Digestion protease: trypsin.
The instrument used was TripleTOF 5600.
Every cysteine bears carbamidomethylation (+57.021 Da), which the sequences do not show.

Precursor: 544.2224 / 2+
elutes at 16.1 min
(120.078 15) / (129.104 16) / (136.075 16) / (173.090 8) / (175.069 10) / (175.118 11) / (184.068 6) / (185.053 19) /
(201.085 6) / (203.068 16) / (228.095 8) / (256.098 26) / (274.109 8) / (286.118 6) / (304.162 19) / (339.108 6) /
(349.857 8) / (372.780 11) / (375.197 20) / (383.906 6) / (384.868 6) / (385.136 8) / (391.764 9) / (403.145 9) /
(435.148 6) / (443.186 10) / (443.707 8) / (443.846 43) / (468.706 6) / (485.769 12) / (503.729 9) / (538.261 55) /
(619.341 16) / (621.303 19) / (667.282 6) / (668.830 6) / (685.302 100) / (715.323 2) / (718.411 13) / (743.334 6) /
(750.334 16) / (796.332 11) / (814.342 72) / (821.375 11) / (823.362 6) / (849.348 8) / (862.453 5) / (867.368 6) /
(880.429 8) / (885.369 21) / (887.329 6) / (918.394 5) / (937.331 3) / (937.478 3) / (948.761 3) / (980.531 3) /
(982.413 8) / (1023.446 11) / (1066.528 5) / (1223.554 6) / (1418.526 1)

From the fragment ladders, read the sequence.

For the precursor at m/z 544.2224 in charge state 2+, the neutral mass is 1086.430 Da.

y-ion series, C-terminus onward, starting at 19.018 (water plus a proton):
y1 175.118: +156.100 = R
y2 304.162: +129.044 = E
y3 375.197: +71.035 = A
y4 538.261: +163.064 = Y
y5 685.302: +147.041 = M(+15.99)
y6 814.342: +129.040 = E
y7 885.369: +71.027 = A
What remains between the final y ion and the whole peptide (MH+)? 202.07 = a gap, perhaps A + M, or D + S

The b series goes from the N-terminus, and its starting value is a proton (1.007):
b2 203.068: +202.061 = a gap, perhaps A + M, or D + S
b4 403.145: +200.077 = a gap, perhaps A + E

From these steps alone: (202.061 Da)AEM(ox)YAER.

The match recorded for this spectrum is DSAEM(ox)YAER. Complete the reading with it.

The gap of 202.061 is DS, calculated 202.059.
Its calculated mass is 1086.429 Da, and the precursor gives 1086.430.

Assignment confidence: 0.99
Assigned peaks: 175.118 [y1], 304.162 [y2], 375.197 [y3], 538.261 [y4], 685.302 [y5], 814.342 [y6], 885.369 [y7], 443.186 [y7(2+)], 203.068 [b2], 403.145 [b4], 667.282 [y5-H2O], 796.332 [y6-H2O], 821.375 [y7-CH4SO], 867.368 [y7-H2O], 185.053 [b2-H2O], 256.098 [b3-H2O], 385.136 [b4-H2O], 175.069 [a2], 173.090 [int(AE-CO)], 201.085 [int(AE)], 136.075 [imm Y]